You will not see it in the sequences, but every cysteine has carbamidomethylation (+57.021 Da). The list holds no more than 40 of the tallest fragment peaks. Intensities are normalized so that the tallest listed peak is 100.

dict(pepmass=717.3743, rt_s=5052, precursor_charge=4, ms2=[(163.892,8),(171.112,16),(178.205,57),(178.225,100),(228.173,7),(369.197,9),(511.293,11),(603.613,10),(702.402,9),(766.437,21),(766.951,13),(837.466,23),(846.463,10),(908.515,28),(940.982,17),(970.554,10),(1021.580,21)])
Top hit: NSAQGNVYVK[+114.0429]CPSIAAAIAAVNALHGR 60%
Identified fragments: 369.197 (y3+); 511.293 (y10++); 766.437 (y7+); 837.466 (y8+); 846.463 (y17++); 908.515 (y9+); 1021.580 (y10+)

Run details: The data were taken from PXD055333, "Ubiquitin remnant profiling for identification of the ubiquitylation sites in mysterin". Sample organism: Homo sapiens. Conditions of this sample: strain: HEK293T; material: cells; genotype: mysterin ATPase mutant (K2426A/K2775A) overexpression; extract: K-ε-GG ubiquitin remnant peptide enrichment. The digestion used trypsin. Note that the data were acquired on Orbitrap Fusion Lumos with HCD fragmentation.